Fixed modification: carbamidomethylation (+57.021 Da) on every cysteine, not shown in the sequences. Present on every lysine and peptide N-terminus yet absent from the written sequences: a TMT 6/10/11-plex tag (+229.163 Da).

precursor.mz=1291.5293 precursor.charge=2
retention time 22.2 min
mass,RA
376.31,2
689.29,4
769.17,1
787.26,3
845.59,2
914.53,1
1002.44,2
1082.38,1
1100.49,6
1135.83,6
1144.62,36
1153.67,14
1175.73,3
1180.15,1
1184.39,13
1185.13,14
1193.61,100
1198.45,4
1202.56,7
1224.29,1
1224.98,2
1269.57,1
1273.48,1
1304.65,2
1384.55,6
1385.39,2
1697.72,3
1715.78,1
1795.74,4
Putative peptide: SGKNS[+79.9663]QEDS[+79.9663]EDS[+79.9663]EDK 80%; or S[+79.9663]GKNSQEDS[+79.9663]EDS[+79.9663]EDK 10%
The doubt is over which residue is modified.
Source protein: Nuclear ubiquitous casein and cyclin-dependent kinase substrate 1 (NUCKS1, Q9H1E3); Residues: 50-64; Organism: Homo sapiens
Interpreted peaks for the first candidate:
ion	m/z
b8	1384.55
y7-H3PO4	1100.49
y7	1198.45
y4-H3PO4	689.29
b11	1795.74
b11-H3PO4	1697.72
y4	787.26
b8 M+1	1385.39
y1	376.31
b4	845.59
b7	1269.57
b5-H3PO4	914.53

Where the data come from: Sample from Homo sapiens. The study examines how short (3 h) amino acid withdrawal remodels the phosphoproteome of cytosolic and nuclear fractions of HEK293T cells. Fractionated samples from fed and starved cells were combined by TMT labelling, enriched for phosphopeptides and split into high-pH fractions. The sample: strain: HEK293T; material: cells; extract: phosphopeptide enrichment (Fe-NTA); fraction: 1. The enzyme used for digestion was trypsin. Acquisition details: instrument Orbitrap Fusion Lumos, fragmentation CID. Fragment tolerance: 0.5 m/z.